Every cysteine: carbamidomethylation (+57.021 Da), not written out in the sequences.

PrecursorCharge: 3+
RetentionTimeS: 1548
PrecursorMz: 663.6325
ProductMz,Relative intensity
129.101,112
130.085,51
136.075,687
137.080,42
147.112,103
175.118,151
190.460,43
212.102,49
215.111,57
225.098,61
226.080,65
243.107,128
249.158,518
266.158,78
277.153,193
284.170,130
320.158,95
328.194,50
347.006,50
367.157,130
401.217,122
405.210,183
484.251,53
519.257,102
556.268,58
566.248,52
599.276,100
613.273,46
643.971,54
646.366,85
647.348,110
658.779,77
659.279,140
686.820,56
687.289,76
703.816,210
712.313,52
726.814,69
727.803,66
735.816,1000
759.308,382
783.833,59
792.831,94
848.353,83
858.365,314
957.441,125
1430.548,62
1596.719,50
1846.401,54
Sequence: YLQNPGPDM[Oxidation]VVCDEAHK
Confidence in the match: 0.99
Mods: oxidation on M9; Theoretical neutral mass: 1987.8768 Da; Cleavages seen: 12 of 16; Protein: Transcriptional regulator ATRX homolog (xnp-1, Q9U7E0); Position in protein: 624-640; Protein's organism: Caenorhabditis elegans; Stretches of unproven order: Y1-L2, P7-M9, E14-A15
Matched peaks:
147.112 y1
284.170 y2
484.251 y4
599.276 y5
759.308 y6
858.365 y7
957.441 y8
658.779 y11(2+)
687.289 y12(2+)
735.816 y13(2+)
792.831 y14(2+)
277.153 b2
405.210 b3
519.257 b4
129.101 y1-18
130.085 y1-17
266.158 y2-18
703.816 y13-64(2+)
726.814 y13-18(2+)
783.833 y14-18(2+)
848.353 y15-17(2+)
249.158 a2
212.102 NP internal
215.111 QN-28 internal
243.107 QN internal
367.157 PGPD internal
136.075 Y immonium
137.080 Y immonium 13C

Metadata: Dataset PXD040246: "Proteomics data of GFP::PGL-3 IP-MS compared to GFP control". Sample: Caenorhabditis elegans. Recorded for this sample: material: embryos; treatment: heat stress (26 °C); extract: GFP-Trap immunoprecipitation. Protease used: trypsin. MS instrument: Orbitrap Exploris 480 | fragmentation: HCD.